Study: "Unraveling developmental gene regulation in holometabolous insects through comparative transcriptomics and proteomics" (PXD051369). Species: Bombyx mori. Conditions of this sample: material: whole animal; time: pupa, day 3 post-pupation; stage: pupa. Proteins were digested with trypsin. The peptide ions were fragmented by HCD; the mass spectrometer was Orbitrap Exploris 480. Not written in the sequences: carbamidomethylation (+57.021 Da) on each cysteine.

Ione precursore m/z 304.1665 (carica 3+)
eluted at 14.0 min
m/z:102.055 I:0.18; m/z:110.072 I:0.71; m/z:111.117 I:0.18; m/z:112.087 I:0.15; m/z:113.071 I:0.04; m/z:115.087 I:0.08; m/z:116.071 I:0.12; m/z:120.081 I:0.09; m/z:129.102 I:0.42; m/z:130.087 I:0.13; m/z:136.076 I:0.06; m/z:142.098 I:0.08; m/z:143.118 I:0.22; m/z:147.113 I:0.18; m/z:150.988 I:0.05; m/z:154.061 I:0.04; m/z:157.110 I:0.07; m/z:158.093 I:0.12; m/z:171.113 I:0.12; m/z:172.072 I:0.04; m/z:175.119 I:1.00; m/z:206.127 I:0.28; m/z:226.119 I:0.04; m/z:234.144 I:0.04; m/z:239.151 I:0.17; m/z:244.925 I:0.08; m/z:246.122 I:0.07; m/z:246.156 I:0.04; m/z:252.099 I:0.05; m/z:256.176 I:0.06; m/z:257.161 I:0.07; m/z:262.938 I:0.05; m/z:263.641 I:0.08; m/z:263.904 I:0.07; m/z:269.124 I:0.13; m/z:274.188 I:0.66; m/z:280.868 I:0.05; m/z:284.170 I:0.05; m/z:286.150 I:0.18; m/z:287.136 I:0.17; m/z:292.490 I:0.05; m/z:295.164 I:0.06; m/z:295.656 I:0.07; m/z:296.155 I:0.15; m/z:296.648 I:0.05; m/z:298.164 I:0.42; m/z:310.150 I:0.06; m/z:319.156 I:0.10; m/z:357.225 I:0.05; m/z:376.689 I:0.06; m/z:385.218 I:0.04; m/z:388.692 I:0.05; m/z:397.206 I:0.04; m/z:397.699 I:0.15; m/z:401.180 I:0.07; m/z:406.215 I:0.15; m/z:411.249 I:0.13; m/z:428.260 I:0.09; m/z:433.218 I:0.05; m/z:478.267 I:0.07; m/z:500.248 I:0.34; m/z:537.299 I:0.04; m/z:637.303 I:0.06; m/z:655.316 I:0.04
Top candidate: VREDHVR - 99%
PTMs: none | Calculated mass: 909.4781 Da | Share of listed intensity explained: 62% | Backbone bonds with an ion: 6 of 6 | Protein match: V-type proton ATPase subunit E (732990, Q1HPS9) | Protein positions: 86-92 | Species: Bombyx mori | Stretches of unproven order: none
Identified fragments: 102.055 immonium E; 110.072 immonium H; 112.087 immonium R-NH3; 120.081 b2-NH3²⁺; 157.110 y1-H2O; 158.093 y1-NH3; 175.119 y1; 206.127 y3²⁺; 239.151 b2-NH3; 256.176 b2; 257.161 y2-NH3; 263.641 y4²⁺; 274.188 y2; 286.150 internal-RE; 298.164 p-H2O³⁺; 310.150 b5-H2O²⁺; 319.156 b5²⁺; 357.225 a3; 385.218 b3; 397.206 y6-H2O²⁺; 397.699 y6-NH3²⁺; 401.180 internal-RED; 406.215 y6²⁺; 411.249 y3; 500.248 b4; 637.303 b5; 655.316 y5